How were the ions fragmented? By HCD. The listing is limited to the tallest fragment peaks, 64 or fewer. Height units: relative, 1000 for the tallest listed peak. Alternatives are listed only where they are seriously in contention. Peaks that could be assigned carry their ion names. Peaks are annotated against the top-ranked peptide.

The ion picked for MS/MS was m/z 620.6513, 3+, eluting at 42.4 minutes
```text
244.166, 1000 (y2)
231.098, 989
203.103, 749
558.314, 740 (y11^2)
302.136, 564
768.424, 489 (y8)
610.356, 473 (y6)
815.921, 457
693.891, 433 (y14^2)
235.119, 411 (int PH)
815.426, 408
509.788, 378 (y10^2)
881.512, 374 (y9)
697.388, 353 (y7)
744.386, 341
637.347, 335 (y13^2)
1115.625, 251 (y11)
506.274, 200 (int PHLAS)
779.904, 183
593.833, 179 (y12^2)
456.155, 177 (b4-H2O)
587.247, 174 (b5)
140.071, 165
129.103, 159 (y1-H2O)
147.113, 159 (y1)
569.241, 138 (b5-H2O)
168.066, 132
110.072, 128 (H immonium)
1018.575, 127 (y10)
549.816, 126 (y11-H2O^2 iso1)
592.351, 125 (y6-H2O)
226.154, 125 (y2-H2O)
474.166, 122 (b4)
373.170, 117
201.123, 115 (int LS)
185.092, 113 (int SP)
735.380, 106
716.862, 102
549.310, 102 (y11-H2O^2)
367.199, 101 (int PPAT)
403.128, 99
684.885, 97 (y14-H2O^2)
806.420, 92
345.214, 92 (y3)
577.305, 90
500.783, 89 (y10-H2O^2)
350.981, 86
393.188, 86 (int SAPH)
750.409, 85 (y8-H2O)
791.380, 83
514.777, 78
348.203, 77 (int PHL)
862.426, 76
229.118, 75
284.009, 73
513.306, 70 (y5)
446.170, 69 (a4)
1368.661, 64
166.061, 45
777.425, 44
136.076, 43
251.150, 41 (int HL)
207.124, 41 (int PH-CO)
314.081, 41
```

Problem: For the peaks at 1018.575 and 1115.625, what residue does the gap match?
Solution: The two peaks differ by 97.050; this matches proline (P), residue mass 97.053.

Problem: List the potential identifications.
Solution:
  [Acetyl]-EAAC[Carbamidomethyl]LSAPHLASPPATPK 0.99

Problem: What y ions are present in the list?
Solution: y1, y2, y3, y5, y6, y7, y8, y9, y10, y11, y12, y13 and y14.

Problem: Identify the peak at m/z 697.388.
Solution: m/z: 697.388 | Ion: y7 | Description: the last 7 residues (SPPATPK), charge 1+

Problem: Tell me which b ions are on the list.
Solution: b4 and b5.